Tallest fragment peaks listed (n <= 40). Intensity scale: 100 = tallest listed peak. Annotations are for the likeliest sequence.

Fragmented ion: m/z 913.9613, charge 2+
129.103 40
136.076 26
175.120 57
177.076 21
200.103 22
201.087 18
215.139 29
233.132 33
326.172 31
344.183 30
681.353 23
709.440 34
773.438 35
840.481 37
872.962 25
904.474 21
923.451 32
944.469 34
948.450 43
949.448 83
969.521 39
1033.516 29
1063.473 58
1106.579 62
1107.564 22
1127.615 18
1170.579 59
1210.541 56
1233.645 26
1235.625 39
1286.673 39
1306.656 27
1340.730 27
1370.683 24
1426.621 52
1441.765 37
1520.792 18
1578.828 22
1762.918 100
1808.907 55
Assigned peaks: y(1) +R = 175.120 | y(7) = 773.438 | y(8) +M = 904.474 | y(9) +E = 1033.516 | y(10) +H = 1170.579 | b(3) +EIT = 344.183 | b(8) = 923.451 | y(7)-64 = 709.440 | y(8)-64 = 840.481 | y(9)-64 = 969.521 | y(10)-64 = 1106.579 | y(11)-64 = 1235.625 | y(12)-64 = 1306.656 | y(14)-64 = 1520.792 | b(3)-18 = 326.172 | a(2) = 215.139
ID: EITLAEHEMPGLM(ox)AIR
Confidence: 85%
Modifications: oxidation on M13; Chemical formula: C78H131N21O25S2; Matched intensity: 39%; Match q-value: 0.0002; Protein's organism: Streptomyces rimosus; Residues whose order the peaks leave open: E1-T3, L4-E6, P10-I15

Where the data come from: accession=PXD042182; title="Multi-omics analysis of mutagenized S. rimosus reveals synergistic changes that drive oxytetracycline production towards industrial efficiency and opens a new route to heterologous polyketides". The sample was taken from Streptomyces rimosus subsp. rimosus. The sample: material: cells. The peptides result from digestion with trypsin. Instrument of acquisition: Q Exactive HF. Fragments with a clear isotope pattern were recalculated as singly charged ions.